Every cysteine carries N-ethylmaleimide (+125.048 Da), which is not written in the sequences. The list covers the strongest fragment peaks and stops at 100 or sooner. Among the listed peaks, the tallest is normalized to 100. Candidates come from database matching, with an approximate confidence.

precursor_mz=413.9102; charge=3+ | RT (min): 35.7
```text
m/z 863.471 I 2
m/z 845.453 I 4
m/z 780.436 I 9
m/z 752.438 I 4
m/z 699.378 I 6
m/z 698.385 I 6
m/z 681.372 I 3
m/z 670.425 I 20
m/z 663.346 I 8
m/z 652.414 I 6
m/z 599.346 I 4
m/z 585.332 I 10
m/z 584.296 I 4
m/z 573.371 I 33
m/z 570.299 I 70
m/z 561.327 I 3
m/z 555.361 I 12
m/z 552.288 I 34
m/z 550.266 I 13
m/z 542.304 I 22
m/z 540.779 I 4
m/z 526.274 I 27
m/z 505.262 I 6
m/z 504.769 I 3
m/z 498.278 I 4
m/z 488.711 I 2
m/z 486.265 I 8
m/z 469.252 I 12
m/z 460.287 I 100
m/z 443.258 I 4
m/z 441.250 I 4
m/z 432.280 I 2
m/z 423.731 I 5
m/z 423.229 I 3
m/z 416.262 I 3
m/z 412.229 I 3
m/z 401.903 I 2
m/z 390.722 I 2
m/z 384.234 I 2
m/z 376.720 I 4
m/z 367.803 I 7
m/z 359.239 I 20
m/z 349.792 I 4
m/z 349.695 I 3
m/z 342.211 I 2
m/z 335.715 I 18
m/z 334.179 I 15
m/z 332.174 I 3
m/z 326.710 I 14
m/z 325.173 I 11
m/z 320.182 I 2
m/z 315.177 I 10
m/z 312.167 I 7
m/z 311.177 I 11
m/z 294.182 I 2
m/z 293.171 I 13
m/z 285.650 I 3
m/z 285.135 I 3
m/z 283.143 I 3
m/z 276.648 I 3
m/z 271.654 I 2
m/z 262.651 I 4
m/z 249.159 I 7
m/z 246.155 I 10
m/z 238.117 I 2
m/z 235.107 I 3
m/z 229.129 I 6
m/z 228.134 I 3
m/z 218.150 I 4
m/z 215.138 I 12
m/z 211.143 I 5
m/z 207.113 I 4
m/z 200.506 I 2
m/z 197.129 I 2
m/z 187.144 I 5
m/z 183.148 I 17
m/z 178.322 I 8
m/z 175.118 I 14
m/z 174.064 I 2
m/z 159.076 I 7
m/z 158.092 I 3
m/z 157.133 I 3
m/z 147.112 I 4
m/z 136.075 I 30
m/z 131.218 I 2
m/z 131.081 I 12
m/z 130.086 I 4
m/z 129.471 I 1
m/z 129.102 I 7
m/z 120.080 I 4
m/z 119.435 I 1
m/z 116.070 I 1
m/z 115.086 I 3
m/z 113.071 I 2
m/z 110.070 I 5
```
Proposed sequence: SARPGTPLTLAR - firm, 99%
Chemical formula: C53H94N18O16
Monoisotopic mass: 1238.7095 Da
Precursor error: -0.6 ppm
Matched intensity: 63%
Bond coverage: 10 of 11
Order taken from the database: S1-A2
Peaks accounted for: 131.08 (a2) | 158.09 (b3^2+) | 159.08 (b2) | 175.12 (y1) | 183.15 (PL-CO internal) | 187.14 (LT-CO internal) | 197.13 (LT-H2O internal) | 211.14 (PL internal) | 215.14 (LT internal) | 229.13 (y2-NH3) | 246.16 (y2) | 276.65 (b6-H2O^2+) | 285.65 (b6^2+) | 315.18 (b3) | 325.17 (b7-H2O^2+) | 326.71 (y6-H2O^2+) | 334.18 (b7^2+) | 335.72 (y6^2+) | 342.21 (y3-NH3) | 359.24 (y3) | 384.23 (a4) | 390.72 (b8^2+) | 412.23 (b4) | 443.26 (y4-NH3) | 460.29 (y4) | 469.25 (b5) | 542.30 (a6) | 552.29 (b6-H2O) | 555.36 (y5-H2O) | 570.30 (b6) | 573.37 (y5) | 652.41 (y6-H2O) | 670.43 (y6) | 752.44 (a8) | 780.44 (b8) | 863.47 (b9-H2O)
Further peaks fit a co-eluting peptide: ASAYFHETLAK (3+, m/z 413.21): 147.11 (y1) | 218.15 (y2) | 432.28 (y4) | 561.33 (y5) | 698.39 (y6) | 845.45 (y7)

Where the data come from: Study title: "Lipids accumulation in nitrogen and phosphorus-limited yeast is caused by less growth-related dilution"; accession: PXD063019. The study's record names Yarrowia lipolytica and Rhodotorula toruloides. Sample details: strain: IFO0880; material: cells; method: label-free data-dependent acquisition, Orbitrap Fusion Lumos. Peptides were generated by digestion with trypsin. Precursors were fragmented using HCD.